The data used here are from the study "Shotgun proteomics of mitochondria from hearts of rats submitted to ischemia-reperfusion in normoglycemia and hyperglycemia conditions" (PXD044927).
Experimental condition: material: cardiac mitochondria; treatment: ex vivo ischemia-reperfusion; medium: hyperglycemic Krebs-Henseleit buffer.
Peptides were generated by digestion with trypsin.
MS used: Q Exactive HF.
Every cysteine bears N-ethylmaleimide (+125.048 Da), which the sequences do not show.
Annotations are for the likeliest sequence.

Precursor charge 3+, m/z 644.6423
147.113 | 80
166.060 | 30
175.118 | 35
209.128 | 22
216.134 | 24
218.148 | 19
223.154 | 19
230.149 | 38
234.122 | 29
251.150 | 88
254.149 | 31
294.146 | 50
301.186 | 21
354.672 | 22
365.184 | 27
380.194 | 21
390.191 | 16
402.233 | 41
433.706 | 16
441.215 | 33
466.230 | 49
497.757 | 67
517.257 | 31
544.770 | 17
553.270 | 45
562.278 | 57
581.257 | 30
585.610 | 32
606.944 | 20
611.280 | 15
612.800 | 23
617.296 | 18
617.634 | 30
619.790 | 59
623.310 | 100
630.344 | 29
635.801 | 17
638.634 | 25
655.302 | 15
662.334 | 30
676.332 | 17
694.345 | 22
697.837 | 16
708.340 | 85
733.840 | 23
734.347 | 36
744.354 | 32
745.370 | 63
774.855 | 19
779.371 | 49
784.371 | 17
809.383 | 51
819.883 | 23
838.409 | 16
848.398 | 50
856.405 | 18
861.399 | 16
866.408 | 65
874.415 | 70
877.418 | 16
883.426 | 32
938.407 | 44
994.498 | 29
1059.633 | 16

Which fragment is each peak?
parent-CH4SO+++ (623.31), b2 (251.15), b6 (708.34), y1 (147.11), y8-CH4SO (874.42), b9++ (497.76), b8 (866.41), y7-CH4SO (745.37), b11++ (619.79), b10++ (562.28), y7 (809.38), b8-H2O (848.40), y2 (294.15), y4 (466.23), b7 (779.37), b10-H2O++ (553.27), y8 (938.41), y4-CH4SO (402.23), y2-CH4SO (230.15), b13++ isotope (734.35), y5-CH4SO (517.26), y5 (581.26), y6-CH4SO (630.34), b9 (994.50), y3 (365.18), parent-H2O+++ (638.63), int SK (216.13), b13++ (733.84), y11++ (612.80), b15++ (819.88), b6++ (354.67), y6 (694.35), b3 (380.19), y3-CH4SO (301.19), y16+++ (606.94), a2 (223.15), b12++ (676.33), b14++ (784.37), b8++ (433.71), b7++ (390.19), a8 (838.41), b11-NH3++ (611.28)

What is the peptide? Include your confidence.
- LHERGDASKEDIDTAM(ox)K, probability 99%